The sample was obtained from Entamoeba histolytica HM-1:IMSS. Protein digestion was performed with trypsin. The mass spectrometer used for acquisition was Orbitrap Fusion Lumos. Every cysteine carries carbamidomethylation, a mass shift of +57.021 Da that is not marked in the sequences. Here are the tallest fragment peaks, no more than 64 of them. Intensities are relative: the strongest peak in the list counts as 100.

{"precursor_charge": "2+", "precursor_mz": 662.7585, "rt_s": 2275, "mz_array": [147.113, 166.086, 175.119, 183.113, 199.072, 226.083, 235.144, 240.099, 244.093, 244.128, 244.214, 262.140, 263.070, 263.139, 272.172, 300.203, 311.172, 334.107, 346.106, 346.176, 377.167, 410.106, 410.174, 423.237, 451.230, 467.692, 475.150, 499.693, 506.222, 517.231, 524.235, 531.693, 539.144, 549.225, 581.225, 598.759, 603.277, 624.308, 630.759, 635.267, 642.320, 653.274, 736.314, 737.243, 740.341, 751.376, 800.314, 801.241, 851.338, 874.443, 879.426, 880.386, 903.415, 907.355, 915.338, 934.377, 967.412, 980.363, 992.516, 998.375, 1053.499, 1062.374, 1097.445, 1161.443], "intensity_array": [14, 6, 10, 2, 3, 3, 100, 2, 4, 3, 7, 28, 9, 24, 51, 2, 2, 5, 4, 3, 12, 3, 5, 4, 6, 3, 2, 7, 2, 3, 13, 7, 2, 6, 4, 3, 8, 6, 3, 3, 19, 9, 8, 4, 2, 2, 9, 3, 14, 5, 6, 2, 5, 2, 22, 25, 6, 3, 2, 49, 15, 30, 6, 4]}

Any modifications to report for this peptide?
Yes. To report: oxidation on M3 and oxidation on M5.

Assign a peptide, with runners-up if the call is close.
#1 YVM(ox)DM(ox)EFDDK (99%)

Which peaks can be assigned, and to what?
  147.113 y1+
  235.144 a2+
  244.128 y2-H2O+
  262.140 y2+
  263.070 int M(ox)D
  263.139 b2+
  346.176 b3-CH4SO+
  377.167 y3+
  410.106 int M(ox)DM(ox)
  410.174 b3+
  499.693 y8-CH4SO++
  506.222 y4-H2O+
  524.235 y4+
  531.693 y8++
  539.144 int M(ox)DM(ox)E
  549.225 y9-CH4SO++
  581.225 y9++
  630.759 p-CH4SO++
  635.267 y5-H2O+
  653.274 y5+
  736.314 y6-CH4SO+
  800.314 y6+
  851.338 y7-CH4SO+
  915.338 y7+
  998.375 y8-CH4SO+
  1062.374 y8+
  1097.445 y9-CH4SO+
  1161.443 y9+

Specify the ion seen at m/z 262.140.
m/z 262.140, ion y2+, the last 2 residues (DK), charge 1+.

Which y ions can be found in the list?
y1, y2, y3, y4, y5, y6, y7, y8 and y9.

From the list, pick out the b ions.
b2 and b3.